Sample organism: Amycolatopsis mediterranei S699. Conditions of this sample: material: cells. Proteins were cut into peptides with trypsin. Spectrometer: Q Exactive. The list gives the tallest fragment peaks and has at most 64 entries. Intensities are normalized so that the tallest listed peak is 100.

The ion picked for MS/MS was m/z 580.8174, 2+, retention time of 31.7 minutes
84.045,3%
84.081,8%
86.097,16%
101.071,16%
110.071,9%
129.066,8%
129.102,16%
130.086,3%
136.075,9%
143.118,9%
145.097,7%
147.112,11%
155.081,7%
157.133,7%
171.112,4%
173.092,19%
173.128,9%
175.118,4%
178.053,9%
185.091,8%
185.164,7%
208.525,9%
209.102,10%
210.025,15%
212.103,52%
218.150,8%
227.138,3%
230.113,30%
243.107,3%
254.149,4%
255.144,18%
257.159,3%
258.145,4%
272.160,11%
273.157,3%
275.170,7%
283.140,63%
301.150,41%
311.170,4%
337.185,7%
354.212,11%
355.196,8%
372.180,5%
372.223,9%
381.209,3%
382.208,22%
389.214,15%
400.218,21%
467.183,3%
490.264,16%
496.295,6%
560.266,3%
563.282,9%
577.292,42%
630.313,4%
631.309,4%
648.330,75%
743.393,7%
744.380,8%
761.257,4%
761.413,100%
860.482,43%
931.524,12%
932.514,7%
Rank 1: GATAVIASTNQK
Posterior probability: 99%
Modifications: none
Calculated monoisotopic mass: 1159.6197 Da
Precursor error: +0.5 ppm
Intensity explained: 79%
Species: Amycolatopsis mediterranei
Observed mass: 1159.620 Da
Residues the ladder does not order: G1-A2
Fragment matches: immonium Q-NH3 at 84.05, immonium K-NH3 at 84.08, immonium L/I at 86.10, a2 at 101.07, b2 at 129.07, y1-H2O at 129.10, y1-NH3 at 130.09, internal-AV-CO at 143.12, internal-AT-CO at 145.10, y1 at 147.11, internal-AT-H2O at 155.08, internal-AV at 171.11, internal-AT at 173.09, b3-H2O at 212.10, b3 at 230.11, internal-NQ at 243.11, internal-TAV-H2O at 254.15, y2-H2O at 257.16, y2-NH3 at 258.15, internal-TAV at 272.16, a4 at 273.16, y2 at 275.17, b4-H2O at 283.14, b4 at 301.15, a5 at 372.22, y7²⁺ at 381.21, b5-H2O at 382.21, y3 at 389.21, b5 at 400.22, y4 at 490.26, y5-NH3 at 560.27, y5 at 577.29, y6-H2O at 630.31, y6-NH3 at 631.31, y6 at 648.33, y7-NH3 at 744.38, y7 at 761.41, y8 at 860.48, y9 at 931.52